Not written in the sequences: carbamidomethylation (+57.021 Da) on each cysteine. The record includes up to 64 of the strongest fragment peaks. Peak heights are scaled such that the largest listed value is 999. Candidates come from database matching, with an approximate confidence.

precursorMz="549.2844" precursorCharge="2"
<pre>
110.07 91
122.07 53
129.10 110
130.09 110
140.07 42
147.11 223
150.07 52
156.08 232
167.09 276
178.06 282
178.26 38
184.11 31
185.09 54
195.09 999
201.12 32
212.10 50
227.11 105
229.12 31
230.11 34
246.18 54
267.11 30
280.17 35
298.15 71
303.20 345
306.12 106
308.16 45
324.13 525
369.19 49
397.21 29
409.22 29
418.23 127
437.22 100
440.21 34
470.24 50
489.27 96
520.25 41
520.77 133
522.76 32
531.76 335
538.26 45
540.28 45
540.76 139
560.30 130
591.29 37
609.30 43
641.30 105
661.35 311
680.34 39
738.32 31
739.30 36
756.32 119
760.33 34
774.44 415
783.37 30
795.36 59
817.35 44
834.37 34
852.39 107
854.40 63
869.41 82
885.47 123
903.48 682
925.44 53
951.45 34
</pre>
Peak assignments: 147.11 = y(1); 246.18 = y(2); 303.20 = y(3); 418.23 = y(4); 489.27 = y(5); 560.30 = y(6); 661.35 = y(7); 774.44 = y(8); 903.48 = y(9); 520.77 = y(10)²⁺; 195.09 = b(2); 324.13 = b(3); 437.22 = b(4); 538.26 = b(5); 609.30 = b(6); 680.34 = b(7); 795.36 = b(8); 852.39 = b(9); 951.45 = b(10); 129.10 = y(1)-H2O; 130.09 = y(1)-NH3; 885.47 = y(9)-H2O; 306.12 = b(3)-H2O; 520.25 = b(5)-H2O; 591.29 = b(6)-H2O; 834.37 = b(9)-H2O; 167.09 = a(2); 409.22 = a(4); 540.28 = parent-H2O²⁺; 267.11 = internal HE; 110.07 = Imm-H
Assignment: GHELTAADGVK
ID confidence: 99%
Close rivals: n/a
Mods: none | Chemical formula: C46H76N14O17 | Error: +2.7 ppm | Share of listed intensity explained: 69% | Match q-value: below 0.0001 | Neutral mass: 1096.554 Da

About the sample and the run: The material is from Moorella thermoacetica ATCC 39073. Recorded for this sample: strain: ATCC 39073. Peptides were produced with trypsin as the protease. Which instrument and fragmentation? Orbitrap Fusion Lumos and HCD.